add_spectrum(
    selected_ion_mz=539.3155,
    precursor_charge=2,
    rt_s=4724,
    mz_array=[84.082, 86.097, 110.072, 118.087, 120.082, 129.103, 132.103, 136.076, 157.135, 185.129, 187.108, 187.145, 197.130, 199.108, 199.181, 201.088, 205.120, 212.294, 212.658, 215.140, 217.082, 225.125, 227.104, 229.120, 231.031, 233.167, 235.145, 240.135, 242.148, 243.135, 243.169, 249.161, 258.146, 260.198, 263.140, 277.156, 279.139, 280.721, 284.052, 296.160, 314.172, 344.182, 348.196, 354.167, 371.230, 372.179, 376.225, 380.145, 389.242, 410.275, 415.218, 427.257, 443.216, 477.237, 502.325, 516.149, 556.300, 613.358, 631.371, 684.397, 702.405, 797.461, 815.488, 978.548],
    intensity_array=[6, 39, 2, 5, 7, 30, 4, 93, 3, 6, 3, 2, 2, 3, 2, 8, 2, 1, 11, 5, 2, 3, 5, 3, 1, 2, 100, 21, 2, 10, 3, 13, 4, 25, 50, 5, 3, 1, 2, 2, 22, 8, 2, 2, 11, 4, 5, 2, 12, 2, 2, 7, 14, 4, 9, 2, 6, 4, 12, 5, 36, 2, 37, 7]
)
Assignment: VYIAELEKI, very high
Formula: C51H84N10O15; Explained intensity: 84%; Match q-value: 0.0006; Protein match: Structural maintenance of chromosomes protein 1B (SMC1B, Q8NDV3); Location: 116-124; Organism: Homo sapiens; Neutral mass: 1076.616 Da
Assigned peaks: a2 (235.145); immonium Y (136.076); b2 (263.140); immonium L/I (86.097); y7 (815.488); y6 (702.405); y2 (260.198); int(IAE) (314.172); int(EK-H2O) (240.135); int(AELE) (443.216); int(YI-CO) (249.161); y5 (631.371); y3 (389.242); y3-H2O (371.230); int(EL) (243.135); y4 (502.325); int(AE) (201.088); y8 (978.548); int(IAEL) (427.257); immonium K-NH3 (84.082); int(IA) (185.129); y6-H2O (684.397); int(EL-CO) (215.140); int(YI) (277.156); b3 (376.225); int(ELE) (372.179); int(EK) (258.146); int(YIAE) (477.237); y1 (132.103); y5-H2O (613.358); y2-NH3 (243.169); int(IA-CO) (157.135); int(EL-H2O) (225.125); int(ELE-H2O) (354.167); int(YIA) (348.196); int(IAE-H2O) (296.160)

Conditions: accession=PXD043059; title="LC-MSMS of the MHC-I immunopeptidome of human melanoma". The origin of the sample is Homo sapiens. Sample preparation did not include digestion with a protease. The mass spectrometer used for acquisition was orbitrap.